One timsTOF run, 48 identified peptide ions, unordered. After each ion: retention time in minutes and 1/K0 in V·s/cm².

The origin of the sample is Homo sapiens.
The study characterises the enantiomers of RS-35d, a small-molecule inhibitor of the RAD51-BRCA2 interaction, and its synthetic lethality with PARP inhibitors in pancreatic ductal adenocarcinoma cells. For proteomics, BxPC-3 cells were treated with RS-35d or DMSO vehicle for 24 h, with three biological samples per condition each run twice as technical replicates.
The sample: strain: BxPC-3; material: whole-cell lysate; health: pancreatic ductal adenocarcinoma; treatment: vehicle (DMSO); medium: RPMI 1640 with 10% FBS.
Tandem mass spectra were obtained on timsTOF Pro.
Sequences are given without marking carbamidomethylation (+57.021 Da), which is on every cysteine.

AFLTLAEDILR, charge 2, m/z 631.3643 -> 1/K0 0.971, RT 52.8 min
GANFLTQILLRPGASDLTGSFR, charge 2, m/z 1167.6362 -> 1/K0 1.316, RT 51.8 min
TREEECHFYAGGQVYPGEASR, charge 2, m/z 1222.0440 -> 1/K0 1.217, RT 23.9 min
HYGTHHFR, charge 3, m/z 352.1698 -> 1/K0 0.709, RT 9.4 min
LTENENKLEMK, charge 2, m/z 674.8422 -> 1/K0 1.002, RT 17.6 min
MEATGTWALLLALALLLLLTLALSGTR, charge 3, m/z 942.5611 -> 1/K0 1.198, RT 59.1 min
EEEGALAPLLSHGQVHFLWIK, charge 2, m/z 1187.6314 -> 1/K0 1.305, RT 48.5 min
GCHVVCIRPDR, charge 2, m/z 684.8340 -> 1/K0 0.954, RT 15.0 min
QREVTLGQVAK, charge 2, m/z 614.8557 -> 1/K0 0.945, RT 17.5 min
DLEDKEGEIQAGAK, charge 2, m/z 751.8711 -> 1/K0 1.003, RT 20.5 min
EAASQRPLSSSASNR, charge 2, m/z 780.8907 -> 1/K0 1.020, RT 12.2 min
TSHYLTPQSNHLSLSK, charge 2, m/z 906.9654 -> 1/K0 1.128, RT 21.6 min
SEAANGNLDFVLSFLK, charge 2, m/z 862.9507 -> 1/K0 1.105, RT 57.8 min
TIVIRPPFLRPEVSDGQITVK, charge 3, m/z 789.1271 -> 1/K0 1.006, RT 39.7 min
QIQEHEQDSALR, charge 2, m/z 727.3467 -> 1/K0 0.994, RT 14.6 min
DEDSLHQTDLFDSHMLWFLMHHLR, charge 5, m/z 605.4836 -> 1/K0 0.834, RT 52.1 min
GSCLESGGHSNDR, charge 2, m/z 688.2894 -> 1/K0 0.960, RT 10.5 min
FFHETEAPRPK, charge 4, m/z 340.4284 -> 1/K0 0.715, RT 16.5 min
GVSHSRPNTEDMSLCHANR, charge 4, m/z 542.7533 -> 1/K0 0.835, RT 15.2 min
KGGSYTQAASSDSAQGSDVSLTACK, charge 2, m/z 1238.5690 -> 1/K0 1.225, RT 21.9 min
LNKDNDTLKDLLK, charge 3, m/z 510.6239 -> 1/K0 0.809, RT 27.6 min
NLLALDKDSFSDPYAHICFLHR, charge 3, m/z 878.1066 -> 1/K0 1.053, RT 43.4 min
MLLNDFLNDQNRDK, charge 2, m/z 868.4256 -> 1/K0 1.120, RT 38.7 min
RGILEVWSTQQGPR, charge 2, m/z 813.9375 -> 1/K0 1.050, RT 33.0 min
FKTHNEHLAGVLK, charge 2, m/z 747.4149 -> 1/K0 1.027, RT 16.8 min
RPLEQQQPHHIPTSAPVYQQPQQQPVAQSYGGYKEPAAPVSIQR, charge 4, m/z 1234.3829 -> 1/K0 1.009, RT 29.4 min
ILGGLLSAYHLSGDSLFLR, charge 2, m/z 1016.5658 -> 1/K0 1.284, RT 52.1 min
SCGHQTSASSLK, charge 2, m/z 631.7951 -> 1/K0 0.931, RT 7.4 min
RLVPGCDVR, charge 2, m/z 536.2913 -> 1/K0 0.855, RT 16.8 min
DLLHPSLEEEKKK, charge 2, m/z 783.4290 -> 1/K0 1.078, RT 20.9 min
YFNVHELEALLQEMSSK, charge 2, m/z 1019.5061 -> 1/K0 1.198, RT 55.5 min
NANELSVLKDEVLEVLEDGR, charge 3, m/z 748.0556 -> 1/K0 0.926, RT 58.3 min
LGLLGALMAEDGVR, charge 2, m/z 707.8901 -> 1/K0 1.005, RT 50.8 min
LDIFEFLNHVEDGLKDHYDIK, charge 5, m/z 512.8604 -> 1/K0 0.841, RT 57.0 min
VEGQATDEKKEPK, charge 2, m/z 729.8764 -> 1/K0 1.026, RT 7.3 min
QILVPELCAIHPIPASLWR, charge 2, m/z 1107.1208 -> 1/K0 1.312, RT 51.4 min
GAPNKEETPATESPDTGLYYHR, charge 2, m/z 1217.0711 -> 1/K0 1.206, RT 21.2 min
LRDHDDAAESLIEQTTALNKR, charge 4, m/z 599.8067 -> 1/K0 0.881, RT 31.1 min
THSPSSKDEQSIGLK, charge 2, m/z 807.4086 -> 1/K0 1.055, RT 14.6 min
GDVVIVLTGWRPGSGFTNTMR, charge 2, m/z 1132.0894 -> 1/K0 1.314, RT 41.1 min
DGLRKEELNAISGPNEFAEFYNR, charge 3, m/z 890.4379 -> 1/K0 0.974, RT 39.8 min
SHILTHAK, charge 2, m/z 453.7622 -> 1/K0 0.793, RT 7.1 min
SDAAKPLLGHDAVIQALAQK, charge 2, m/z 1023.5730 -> 1/K0 1.219, RT 34.2 min
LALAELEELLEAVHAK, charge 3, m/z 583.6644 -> 1/K0 0.897, RT 55.6 min
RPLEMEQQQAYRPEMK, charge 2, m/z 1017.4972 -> 1/K0 1.138, RT 21.8 min
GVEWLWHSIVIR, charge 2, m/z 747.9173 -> 1/K0 1.034, RT 47.6 min
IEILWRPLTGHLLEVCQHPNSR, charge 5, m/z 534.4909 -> 1/K0 0.881, RT 40.7 min
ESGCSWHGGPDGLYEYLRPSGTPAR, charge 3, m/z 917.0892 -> 1/K0 1.014, RT 36.0 min